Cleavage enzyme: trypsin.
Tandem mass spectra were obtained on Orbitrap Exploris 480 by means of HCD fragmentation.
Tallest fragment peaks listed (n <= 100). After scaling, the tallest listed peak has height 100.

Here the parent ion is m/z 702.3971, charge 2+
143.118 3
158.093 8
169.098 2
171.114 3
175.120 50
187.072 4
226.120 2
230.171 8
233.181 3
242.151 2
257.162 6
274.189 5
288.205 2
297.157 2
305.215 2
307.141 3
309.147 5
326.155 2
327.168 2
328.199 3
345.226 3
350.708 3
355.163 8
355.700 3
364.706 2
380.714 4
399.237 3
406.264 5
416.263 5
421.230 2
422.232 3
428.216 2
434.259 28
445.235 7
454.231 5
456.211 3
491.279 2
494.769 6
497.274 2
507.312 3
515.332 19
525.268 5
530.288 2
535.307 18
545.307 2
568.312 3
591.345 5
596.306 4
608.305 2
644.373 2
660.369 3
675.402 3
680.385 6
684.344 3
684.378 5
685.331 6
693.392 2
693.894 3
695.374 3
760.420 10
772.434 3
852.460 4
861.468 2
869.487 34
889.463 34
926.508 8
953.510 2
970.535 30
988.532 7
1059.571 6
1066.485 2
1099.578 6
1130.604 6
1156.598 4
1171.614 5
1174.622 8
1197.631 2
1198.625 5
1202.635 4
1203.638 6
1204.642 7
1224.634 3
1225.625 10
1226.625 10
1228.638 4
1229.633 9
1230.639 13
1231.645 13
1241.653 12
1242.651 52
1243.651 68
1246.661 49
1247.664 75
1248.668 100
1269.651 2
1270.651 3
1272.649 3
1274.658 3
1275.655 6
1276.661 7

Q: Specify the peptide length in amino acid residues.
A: 11 residues.

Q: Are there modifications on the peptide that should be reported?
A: Yes. On the peptide: a TMTpro tag on the N-terminus.

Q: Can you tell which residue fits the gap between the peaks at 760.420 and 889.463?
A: Measured gap 129.043 versus residue mass 129.043: a match to glutamate (E).

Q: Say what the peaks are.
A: y1 +R 175.120; y2 +V 274.189; y3 +A 345.226; y4 +A 416.263; y5 +V 515.332; y6 +E 644.373; y8 +AG 772.434; y9 +P 869.487; y10 +T 970.535; b1 +(tmtpro)-E 434.259; b2 +T 535.307; b5 +PAG 760.420; b6 +E 889.463; b7 +V 988.532; b8 +A 1059.571; b9 +A 1130.604; y1-NH3 158.093; y2-NH3 257.162; y3-NH3 328.199; y4-NH3 399.237; y9-NH3 852.460; y10-NH3 953.510; a1 406.264; a2 507.312; a6 861.468; parent-H2O^2 693.392; internal PAG 226.120; internal VAA 242.151; internal TPAG 327.168; internal PAGE 355.163; internal PAGEV 454.231; internal PAGEVA 525.268; cleaved tag 305.215; parent-H2O^2 M+1 693.894

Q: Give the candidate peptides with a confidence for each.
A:
1) (tmtpro)-ETPAGEVAAVR 99%

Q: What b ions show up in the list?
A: b1, b2, b5, b6, b7, b8 and b9.

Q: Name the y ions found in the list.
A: y1, y2, y3, y4, y5, y6, y8, y9 and y10.

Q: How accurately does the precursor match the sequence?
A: The m/z should be 702.3943 in theory, so the error is +4.0 ppm.